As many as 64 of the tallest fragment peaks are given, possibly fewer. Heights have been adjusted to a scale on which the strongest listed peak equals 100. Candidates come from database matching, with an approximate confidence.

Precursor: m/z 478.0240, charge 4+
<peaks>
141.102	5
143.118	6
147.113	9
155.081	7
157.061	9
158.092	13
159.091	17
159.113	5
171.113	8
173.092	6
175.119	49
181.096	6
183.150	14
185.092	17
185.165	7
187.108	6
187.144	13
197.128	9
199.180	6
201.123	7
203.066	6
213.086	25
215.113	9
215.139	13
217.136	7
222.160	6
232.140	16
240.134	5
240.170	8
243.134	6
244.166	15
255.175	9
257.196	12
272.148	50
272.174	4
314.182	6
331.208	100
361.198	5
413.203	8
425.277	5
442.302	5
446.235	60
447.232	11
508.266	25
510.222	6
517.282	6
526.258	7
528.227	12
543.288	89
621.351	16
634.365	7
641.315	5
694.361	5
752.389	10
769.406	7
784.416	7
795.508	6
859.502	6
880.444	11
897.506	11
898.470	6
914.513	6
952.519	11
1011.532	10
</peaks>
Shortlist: {"KKPSLDDLKELVPDVGR": "high"}
PTMs: none
Intensity explained: 63%
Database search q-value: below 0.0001
Observed mass: 1908.067 Da
Residues the ladder does not order: P3-D7, K9-L11
Ions assigned:
| m/z | ion |
|---|---|
| 175.119 | y1 |
| 232.140 | y2 |
| 331.208 | y3 |
| 446.235 | y4 |
| 543.288 | y5 |
| 272.148 | y5(2+) |
| 257.196 | b2 |
| 784.416 | b7 |
| 897.506 | b8 |
| 634.365 | b11(2+) |
| 158.092 | y1-17 |
| 215.113 | y2-17 |
| 314.182 | y3-17 |
| 526.258 | y5-17 |
| 769.406 | y14-18(2+) |
| 240.170 | b2-17 |
| 185.092 | int(PS) |
| 197.128 | int(VP) |
| 201.123 | int(SL) |
| 213.086 | int(PD) |
| 215.139 | int(EL-28) |
| 243.134 | int(EL) |
| 413.203 | int(PSLD) |
| 528.227 | int(PSLDD) |
| 641.315 | int(PSLDDL) |

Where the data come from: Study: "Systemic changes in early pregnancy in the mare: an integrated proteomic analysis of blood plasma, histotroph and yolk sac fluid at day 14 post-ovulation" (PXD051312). Taxonomy: Equus caballus. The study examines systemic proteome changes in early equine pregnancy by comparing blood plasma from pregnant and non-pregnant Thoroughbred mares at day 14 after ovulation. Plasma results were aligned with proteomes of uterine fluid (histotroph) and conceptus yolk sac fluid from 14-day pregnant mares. The enzyme used for digestion was trypsin. Precursors were fragmented using HCD.